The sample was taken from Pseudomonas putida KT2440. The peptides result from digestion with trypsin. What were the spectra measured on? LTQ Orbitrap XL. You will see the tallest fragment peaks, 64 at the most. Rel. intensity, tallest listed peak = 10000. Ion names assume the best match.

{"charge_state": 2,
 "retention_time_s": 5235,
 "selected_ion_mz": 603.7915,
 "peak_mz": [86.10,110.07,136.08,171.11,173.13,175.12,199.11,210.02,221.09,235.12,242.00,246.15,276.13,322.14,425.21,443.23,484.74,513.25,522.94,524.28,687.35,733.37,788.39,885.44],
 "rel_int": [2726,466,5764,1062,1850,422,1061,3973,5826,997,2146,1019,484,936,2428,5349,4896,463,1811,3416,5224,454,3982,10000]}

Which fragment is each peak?
ion	m/z
y1	175.12
y3	425.21
y4	524.28
y5	687.35
y6	788.39
y7	885.44
y7^2+	443.23
b2	221.09
b3	322.14
y8-H2O^2+	484.74
y9-H2O^2+	513.25
int. TP-CO	171.11
int. TP	199.11
immonium Y	136.08

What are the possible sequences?
#1 YGTPTYVYSR, probability 0.99